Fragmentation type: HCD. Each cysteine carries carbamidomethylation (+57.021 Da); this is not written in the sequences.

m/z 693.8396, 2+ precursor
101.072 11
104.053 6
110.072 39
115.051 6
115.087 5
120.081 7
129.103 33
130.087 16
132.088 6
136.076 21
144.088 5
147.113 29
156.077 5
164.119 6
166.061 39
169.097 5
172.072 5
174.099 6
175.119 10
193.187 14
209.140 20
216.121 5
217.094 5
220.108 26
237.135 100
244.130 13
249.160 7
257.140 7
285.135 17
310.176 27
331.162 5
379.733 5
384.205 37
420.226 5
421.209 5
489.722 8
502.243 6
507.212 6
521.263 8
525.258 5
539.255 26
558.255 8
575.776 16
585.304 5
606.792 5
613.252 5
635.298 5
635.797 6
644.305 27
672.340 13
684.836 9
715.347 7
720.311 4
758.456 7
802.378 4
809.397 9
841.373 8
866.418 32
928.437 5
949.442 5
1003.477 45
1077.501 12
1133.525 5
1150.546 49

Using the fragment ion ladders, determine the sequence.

The precursor ion at m/z 693.8396 carries charge 2+, so its neutral mass is 1385.665 Da.

y-ion series, C-terminus onward, starting at 19.018 (water plus a proton):
y1 147.113: +128.095 = K
y2 310.176: +163.063 = Y
y4 585.304: +275.128 = possibly F + Q, or K + M(+15.99)
y5 672.340: +87.036 = S
y6 809.397: +137.057 = H
y7 866.418: +57.021 = G
y8 1003.477: +137.059 = H
y9 1150.546: +147.069 = F
Subtracting the last y ion from MH+: 236.13 = possibly H + V

Beginning at a proton (1.007), read the b ions from the N-terminus:
b2 237.135: +236.128 = possibly H + V
b3 384.205: +147.070 = F
b4 521.263: +137.058 = H
b6 715.347: +194.084 = possibly G + H
b7 802.378: +87.031 = S
b8 949.442: +147.064 = F
b9 1077.501: +128.059 = Q
Delta mass, final b ion to full peptide (MH+ minus water): 291.16 = possibly K + Y

What the steps support is <236.128>FHGHSFQYK; they leave the rest open.

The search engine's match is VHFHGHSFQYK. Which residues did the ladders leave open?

- VH: calculated 236.127, observed 236.128
The whole peptide comes to 1385.663 Da, against 1385.665 measured.

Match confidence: almost certain, 99%
Fragment annotation:
* 237.135 = b2+
* 1150.546 = y9+
* 1003.477 = y8+
* 110.072 = H immonium
* 384.205 = b3+
* 129.103 = y1-H2O+
* 866.418 = y7+
* 147.113 = y1+
* 310.176 = y2+
* 644.305 = y10++
* 539.255 = b9++
* 136.076 = Y immonium
* 209.140 = a2+
* 285.135 = int HF
* 575.776 = y9++
* 130.087 = y1-NH3+
* 672.340 = y5+
* 1077.501 = b9+
* 101.072 = Q immonium
* 809.397 = y6+
* 684.836 = p-H2O++
* 521.263 = b4+
* 257.140 = int HF-CO
* 120.081 = F immonium
* 715.347 = b6+
* 502.243 = y8++
* 635.797 = y10-NH3++
* 949.442 = b8+
* 1133.525 = y9-NH3+
* 585.304 = y4+
* 421.209 = y3-NH3+
* 635.298 = y10-H2O++
* 420.226 = y3-H2O+
* 802.378 = b7+